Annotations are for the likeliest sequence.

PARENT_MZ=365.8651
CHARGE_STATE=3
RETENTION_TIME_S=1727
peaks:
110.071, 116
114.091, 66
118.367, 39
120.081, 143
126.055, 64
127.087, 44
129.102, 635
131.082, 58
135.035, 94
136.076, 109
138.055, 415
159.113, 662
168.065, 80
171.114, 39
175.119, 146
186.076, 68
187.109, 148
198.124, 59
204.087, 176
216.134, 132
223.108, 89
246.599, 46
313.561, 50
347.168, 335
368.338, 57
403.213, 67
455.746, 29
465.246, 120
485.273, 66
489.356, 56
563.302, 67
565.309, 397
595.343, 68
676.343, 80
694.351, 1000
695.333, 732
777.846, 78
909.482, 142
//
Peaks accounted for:
175.12  y1
565.31  y4
909.48  y7
187.11  b2
403.21  y6-NH3++
159.11  a2
198.12  internal SK-H2O
216.13  internal SK
136.08  Imm-Y
Sequences that fit:
  SVSKEYNLR, 99%
Modifications: none; Monoisotopic mass: 1094.5720 Da; Mass error: +1.3 ppm; Matched intensity: 27%; Bonds covered: 3 of 8; Order taken from the database: S1-V2, S3-E5, Y6-L8

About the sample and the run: This sample is of Homo sapiens origin. Frozen tumour tissue was homogenised and lysed in CHAPS. MHC I complexes were immunoprecipitated with W6/32, eluted with acid and peptides desalted on C18 stage tips. Runs used a nanoLC Aurora 25 cm C18 column with a 106 min gradient on an Orbitrap Ascend in DDA mode. Sample details: material: primary tumor tissue (colon); clinical group: colorectal adenocarcinoma; extract: HLA class I peptides (W6/32 immunoprecipitation). Take into account that no protease digestion was applied to these peptides. Measurements were performed with Orbitrap Ascend as the instrument.